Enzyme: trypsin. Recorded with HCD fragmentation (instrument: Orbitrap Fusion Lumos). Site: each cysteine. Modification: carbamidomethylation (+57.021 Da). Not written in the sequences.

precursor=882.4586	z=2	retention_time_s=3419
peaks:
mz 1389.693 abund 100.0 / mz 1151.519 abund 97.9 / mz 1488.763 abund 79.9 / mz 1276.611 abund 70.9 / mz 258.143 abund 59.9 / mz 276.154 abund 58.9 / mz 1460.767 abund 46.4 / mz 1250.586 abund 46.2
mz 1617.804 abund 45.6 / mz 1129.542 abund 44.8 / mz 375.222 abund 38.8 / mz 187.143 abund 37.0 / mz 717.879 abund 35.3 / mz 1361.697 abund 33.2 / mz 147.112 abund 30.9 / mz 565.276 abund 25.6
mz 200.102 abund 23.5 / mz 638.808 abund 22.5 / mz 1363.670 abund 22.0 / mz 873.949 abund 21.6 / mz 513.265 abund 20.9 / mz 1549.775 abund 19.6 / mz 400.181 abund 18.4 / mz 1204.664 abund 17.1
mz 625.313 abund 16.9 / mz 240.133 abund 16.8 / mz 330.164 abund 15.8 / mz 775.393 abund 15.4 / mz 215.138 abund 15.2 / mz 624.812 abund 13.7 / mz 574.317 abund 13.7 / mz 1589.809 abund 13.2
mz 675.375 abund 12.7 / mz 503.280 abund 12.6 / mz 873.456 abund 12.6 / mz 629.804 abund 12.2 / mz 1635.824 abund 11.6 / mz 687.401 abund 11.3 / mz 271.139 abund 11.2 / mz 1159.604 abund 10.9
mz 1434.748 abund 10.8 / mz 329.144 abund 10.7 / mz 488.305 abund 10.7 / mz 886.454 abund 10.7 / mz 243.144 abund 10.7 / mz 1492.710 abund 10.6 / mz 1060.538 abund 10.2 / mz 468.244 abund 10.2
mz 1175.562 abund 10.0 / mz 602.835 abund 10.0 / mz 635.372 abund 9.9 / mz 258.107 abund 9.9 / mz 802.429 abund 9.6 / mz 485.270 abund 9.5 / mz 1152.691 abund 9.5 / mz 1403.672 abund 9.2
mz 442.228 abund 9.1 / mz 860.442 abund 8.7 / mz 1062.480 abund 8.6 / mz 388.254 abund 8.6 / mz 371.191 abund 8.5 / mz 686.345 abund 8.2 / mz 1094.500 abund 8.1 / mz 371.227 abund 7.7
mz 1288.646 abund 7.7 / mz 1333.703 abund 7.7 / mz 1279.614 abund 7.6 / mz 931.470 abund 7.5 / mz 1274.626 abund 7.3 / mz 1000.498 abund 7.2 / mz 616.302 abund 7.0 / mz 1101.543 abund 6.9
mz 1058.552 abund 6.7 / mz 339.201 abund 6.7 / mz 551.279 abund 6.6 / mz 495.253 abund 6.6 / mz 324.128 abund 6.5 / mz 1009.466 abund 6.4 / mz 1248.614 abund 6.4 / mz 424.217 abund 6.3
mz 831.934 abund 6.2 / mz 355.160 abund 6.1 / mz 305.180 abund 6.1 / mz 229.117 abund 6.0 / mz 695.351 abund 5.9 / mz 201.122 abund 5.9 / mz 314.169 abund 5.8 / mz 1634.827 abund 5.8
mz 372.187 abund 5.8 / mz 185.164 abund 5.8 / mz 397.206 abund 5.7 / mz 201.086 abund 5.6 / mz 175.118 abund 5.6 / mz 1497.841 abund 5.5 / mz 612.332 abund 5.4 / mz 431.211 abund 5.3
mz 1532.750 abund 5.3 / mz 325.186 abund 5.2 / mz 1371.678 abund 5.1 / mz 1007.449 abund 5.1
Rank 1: TLDTQ[Deamidated]GLRNEFLVEK
Estimated confidence: very strong, 99%
Chemical formula: C77H126N20O27
Calculated mass: 1762.9101 Da
Precursor error: -4.2 ppm
Explained intensity: 60%
Cleavages seen: 12 of 14
Precursor neutral mass: 1762.903 Da
Order not fixed by the main ion series: G6-R8
Annotated peaks: {"147.112": "y(1)", "187.143": "a(2)", "201.122": "int LD-28", "215.138": "b(2)", "229.117": "int LD", "258.143": "y(2)-18", "276.154": "y(2)", "330.164": "b(3)", "375.222": "y(3)", "431.211": "b(4)", "488.305": "y(4)", "565.276": "b(10)(2+)", "602.835": "y(10)(2+)", "629.804": "b(11)-18(2+)", "635.372": "y(5)", "638.808": "b(11)(2+)", "686.345": "b(12)-18(2+)", "695.351": "b(12)(2+)", "717.879": "y(12)(2+)", "775.393": "y(13)(2+)", "831.934": "y(14)(2+)", "860.442": "y(7)-18", "873.456": "parent-18(2+)", "873.949": "parent-17(2+)", "886.454": "b(8)", "1000.498": "b(9)", "1101.543": "a(10)", "1129.542": "b(10)", "1204.664": "y(10)", "1248.614": "a(11)", "1276.611": "b(11)", "1333.703": "y(11)", "1361.697": "a(12)", "1371.678": "b(12)-18", "1389.693": "b(12)", "1434.748": "y(12)", "1460.767": "a(13)", "1488.763": "b(13)", "1532.750": "y(13)-17", "1549.775": "y(13)", "1589.809": "a(14)", "1617.804": "b(14)"}